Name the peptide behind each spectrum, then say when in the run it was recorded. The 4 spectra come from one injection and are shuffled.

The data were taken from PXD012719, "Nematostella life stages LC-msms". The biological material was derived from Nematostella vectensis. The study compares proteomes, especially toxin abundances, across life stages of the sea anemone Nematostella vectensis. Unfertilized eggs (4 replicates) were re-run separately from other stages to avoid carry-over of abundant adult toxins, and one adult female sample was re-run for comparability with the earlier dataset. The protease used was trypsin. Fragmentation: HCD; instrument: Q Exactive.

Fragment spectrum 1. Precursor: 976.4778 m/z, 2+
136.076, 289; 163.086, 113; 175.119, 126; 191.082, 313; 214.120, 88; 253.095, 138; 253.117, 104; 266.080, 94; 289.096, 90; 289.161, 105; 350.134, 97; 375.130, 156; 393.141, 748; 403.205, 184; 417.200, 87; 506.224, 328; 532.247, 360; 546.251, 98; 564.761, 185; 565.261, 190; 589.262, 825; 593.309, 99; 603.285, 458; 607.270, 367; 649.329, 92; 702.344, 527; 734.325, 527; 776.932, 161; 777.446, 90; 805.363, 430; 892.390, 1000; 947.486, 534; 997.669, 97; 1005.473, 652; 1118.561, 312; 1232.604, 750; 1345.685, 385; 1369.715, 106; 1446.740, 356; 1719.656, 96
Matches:
1. (carb)-FSDLTINLLSAMAENNR (confidence 0.90)
Annotation:
* 163.086 = a1
* 175.119 = y1
* 191.082 = b1
* 289.161 = y2
* 375.130 = b3-H2O
* 393.141 = b3
* 403.205 = y3
* 417.200 = internal SDLT
* 506.224 = b4
* 532.247 = y4
* 589.262 = b5-H2O
* 603.285 = y5
* 607.270 = b5
* 702.344 = b6-H2O
* 734.325 = y6
* 805.363 = y7
* 892.390 = y8
* 947.486 = b8
* 1005.473 = y9
* 1118.561 = y10
* 1232.604 = y11
* 1345.685 = y12
* 1446.740 = y13
Retention time: 173.1 min

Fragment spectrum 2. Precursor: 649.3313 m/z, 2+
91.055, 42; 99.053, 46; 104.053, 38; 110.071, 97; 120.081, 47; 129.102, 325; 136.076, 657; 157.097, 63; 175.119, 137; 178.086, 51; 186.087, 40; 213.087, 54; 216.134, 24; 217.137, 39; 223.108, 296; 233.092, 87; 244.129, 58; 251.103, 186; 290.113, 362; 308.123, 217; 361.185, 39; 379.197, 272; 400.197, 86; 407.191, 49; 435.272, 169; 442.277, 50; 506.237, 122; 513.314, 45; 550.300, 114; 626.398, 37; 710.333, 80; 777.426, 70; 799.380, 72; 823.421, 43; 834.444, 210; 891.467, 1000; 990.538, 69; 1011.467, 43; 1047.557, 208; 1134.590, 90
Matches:
1. YSGVGGQVDFLR (confidence 0.99)
Annotation:
* 120.081 = imm F
* 129.102 = internal GV-CO
* 136.076 = imm Y
* 157.097 = internal GV
* 175.119 = y1
* 186.087 = internal GQ
* 223.108 = a2
* 233.092 = b2-H2O
* 244.129 = internal SGV
* 251.103 = b2
* 290.113 = b3-H2O
* 308.123 = b3
* 379.197 = a4
* 407.191 = b4
* 435.272 = y3
* 550.300 = y4
* 777.426 = y6
* 834.444 = y7
* 891.467 = y8
* 990.538 = y9
* 1047.557 = y10
* 1134.590 = y11
Retention time: 84.1 min

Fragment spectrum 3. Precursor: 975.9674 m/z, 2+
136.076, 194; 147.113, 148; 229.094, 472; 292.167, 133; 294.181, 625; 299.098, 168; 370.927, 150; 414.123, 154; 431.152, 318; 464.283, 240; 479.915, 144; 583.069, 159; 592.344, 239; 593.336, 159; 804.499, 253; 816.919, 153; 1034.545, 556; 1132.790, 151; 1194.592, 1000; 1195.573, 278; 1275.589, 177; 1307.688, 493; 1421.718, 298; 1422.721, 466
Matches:
1. NNSDVNLC(cam)N(deam)DLVQAVFK (confidence 0.95)
Annotation:
* 147.113 = y1
* 229.094 = b2
* 294.181 = y2
* 299.098 = b3-NH3
* 414.123 = b4-NH3
* 431.152 = b4
* 464.283 = y4
* 592.344 = y5
* 804.499 = y7
* 1034.545 = y9
* 1194.592 = y10
* 1307.688 = y11
* 1421.718 = y12
* 1422.721 = y12 iso1
Retention time: 112.6 min

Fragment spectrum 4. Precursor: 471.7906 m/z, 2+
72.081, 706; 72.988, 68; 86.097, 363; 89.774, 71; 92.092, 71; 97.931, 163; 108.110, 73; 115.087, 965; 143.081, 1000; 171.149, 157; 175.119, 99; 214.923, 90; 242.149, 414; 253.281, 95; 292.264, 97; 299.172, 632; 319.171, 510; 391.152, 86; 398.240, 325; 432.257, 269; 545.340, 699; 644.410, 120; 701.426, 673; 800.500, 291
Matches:
1. (carb)-VVGVLLGSR (confidence 0.90)
Annotation:
* 72.081 = imm V
* 86.097 = imm L/I
* 115.087 = a1
* 143.081 = b1
* 175.119 = y1
* 242.149 = b2
* 299.172 = b3
* 319.171 = y3
* 398.240 = b4
* 432.257 = y4
* 545.340 = y5
* 644.410 = y6
* 701.426 = y7
* 800.500 = y8
Retention time: 132.9 min